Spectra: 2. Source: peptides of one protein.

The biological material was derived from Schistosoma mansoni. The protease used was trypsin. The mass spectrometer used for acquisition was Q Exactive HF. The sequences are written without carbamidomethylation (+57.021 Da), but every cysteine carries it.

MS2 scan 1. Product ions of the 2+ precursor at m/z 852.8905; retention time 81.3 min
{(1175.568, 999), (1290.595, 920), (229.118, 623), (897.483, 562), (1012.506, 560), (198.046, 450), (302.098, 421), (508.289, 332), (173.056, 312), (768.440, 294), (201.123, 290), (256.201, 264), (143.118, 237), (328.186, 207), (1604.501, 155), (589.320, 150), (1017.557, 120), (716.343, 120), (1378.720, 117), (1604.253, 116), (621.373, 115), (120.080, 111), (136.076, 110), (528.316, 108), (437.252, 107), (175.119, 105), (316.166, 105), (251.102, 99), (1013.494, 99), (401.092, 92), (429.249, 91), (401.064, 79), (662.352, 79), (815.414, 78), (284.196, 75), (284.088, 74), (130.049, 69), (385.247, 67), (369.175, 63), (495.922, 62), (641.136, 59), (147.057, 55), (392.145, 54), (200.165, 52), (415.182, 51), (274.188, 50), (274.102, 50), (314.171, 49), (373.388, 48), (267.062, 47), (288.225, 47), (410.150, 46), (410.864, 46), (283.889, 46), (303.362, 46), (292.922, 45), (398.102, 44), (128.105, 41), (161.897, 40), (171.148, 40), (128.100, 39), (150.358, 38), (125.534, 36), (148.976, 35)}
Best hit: DGELDYDEFLAYVR
Confidence: very high
Ion assignments:
* 120.08 = imm(F)
* 136.08 = imm(Y)
* 173.06 = b2
* 175.12 = y1
* 274.10 = a3
* 274.19 = y2
* 284.09 = b3-H2O
* 302.10 = b3
* 392.15 = int DEF
* 415.18 = b4
* 437.25 = y3
* 508.29 = y4
* 621.37 = y5
* 768.44 = y6
* 897.48 = y7
* 1012.51 = y8
* 1175.57 = y9
* 1290.60 = y10
Another precursor seems to contribute: VEVVDFPAFIVIDDK [z=2] - b2 229.12, b3 328.19, y5 589.32, y9 1017.56, y12 1378.72

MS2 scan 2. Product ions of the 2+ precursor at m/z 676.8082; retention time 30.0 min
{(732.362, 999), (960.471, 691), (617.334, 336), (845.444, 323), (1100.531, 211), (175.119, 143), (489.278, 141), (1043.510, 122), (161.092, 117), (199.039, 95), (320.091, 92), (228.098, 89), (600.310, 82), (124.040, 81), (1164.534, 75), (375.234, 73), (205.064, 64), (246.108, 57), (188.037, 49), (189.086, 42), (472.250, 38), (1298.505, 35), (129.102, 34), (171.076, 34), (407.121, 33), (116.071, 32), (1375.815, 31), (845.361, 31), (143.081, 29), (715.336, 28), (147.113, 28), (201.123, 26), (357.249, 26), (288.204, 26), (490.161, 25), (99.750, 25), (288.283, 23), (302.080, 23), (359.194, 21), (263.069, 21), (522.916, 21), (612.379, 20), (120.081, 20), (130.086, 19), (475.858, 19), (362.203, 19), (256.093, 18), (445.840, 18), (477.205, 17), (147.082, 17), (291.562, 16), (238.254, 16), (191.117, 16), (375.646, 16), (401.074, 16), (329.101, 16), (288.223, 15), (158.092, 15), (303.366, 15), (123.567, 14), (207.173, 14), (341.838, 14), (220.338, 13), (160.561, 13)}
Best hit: TSGM(ox)DIDQNSLR
Confidence: very high
Ion assignments:
* 158.09 = y1-NH3
* 161.09 = a2
* 171.08 = b2-H2O
* 175.12 = y1
* 189.09 = b2
* 201.12 = int SL
* 205.06 = int GM(ox)
* 228.10 = b3-H2O
* 246.11 = b3
* 263.07 = int M(ox)D
* 288.20 = y2
* 320.09 = int GM(ox)D
* 375.23 = y3
* 407.12 = int SGM(ox)D
* 472.25 = y4-NH3
* 489.28 = y4
* 490.16 = b5-H2O
* 600.31 = y5-NH3
* 617.33 = y5
* 715.34 = y6-NH3
* 732.36 = y6
* 845.44 = y7
* 960.47 = y8
* 1043.51 = y9-CH4SO
* 1100.53 = y10-CH4SO
* 1164.53 = y10

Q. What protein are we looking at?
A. 16 kDa calcium-binding protein (Q07167).

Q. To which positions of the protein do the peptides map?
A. TSGMDIDQNSLR (104-115), DGELDYDEFLAYVR (126-139).

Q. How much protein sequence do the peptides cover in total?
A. covered=26; length=143 residues; coverage=18%